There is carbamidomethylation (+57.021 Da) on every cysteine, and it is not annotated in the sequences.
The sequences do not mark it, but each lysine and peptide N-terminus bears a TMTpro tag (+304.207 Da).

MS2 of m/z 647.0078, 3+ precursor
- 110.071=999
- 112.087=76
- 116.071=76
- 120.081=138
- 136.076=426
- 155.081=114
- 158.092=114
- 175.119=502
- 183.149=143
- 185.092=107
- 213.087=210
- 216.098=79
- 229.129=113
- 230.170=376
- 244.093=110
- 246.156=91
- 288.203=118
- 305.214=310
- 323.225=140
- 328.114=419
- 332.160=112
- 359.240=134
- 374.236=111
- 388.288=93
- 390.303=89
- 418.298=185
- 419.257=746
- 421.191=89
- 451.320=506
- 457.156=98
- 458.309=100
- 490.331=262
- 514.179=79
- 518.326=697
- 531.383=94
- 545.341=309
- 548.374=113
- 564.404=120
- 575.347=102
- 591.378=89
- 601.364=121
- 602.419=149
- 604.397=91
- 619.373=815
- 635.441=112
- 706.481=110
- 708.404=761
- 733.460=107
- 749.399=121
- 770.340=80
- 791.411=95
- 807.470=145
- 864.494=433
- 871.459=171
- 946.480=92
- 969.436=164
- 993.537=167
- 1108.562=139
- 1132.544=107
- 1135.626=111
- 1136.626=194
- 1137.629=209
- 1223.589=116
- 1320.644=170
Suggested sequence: NVTPDDEGVYSVIAR 0.99
Formula: C78[13C]7H136N20[15N]2O29
Precursor mass error: -0.2 ppm
Backbone bonds with an ion: 14 of 14
Source protein: Titin (TTN, Q8WZ42)
Taxon: Homo sapiens
Observed mass: 1938.002 Da
Identified fragments: 175.119: y1, 246.156: y2, 359.240: y3, 458.309: y4, 545.341: y5, 708.404: y6, 807.470: y7, 864.494: y8, 993.537: y9, 1108.562: y10, 1223.589: y11, 1320.644: y12, 419.257: b1, 518.326: b2, 619.373: b3, 946.480: b6, 1132.544: b8, 158.092: y1-17, 229.129: y2-17, 601.364: b3-18, 490.331: a2, 591.378: a3, 185.092: int. PD-28, 213.087: int. PD, 328.114: int. PDD, 457.156: int. PDDE, 514.179: int. PDDEG, 112.087: Imm-R-17, 136.076: Imm-Y, 305.214: tag ion

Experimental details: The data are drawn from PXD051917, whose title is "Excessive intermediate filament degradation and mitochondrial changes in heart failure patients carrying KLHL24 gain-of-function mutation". Taxonomy: Homo sapiens. The proteins were cleaved with trypsin. Mass spectrometer Orbitrap Exploris 480, fragmentation HCD.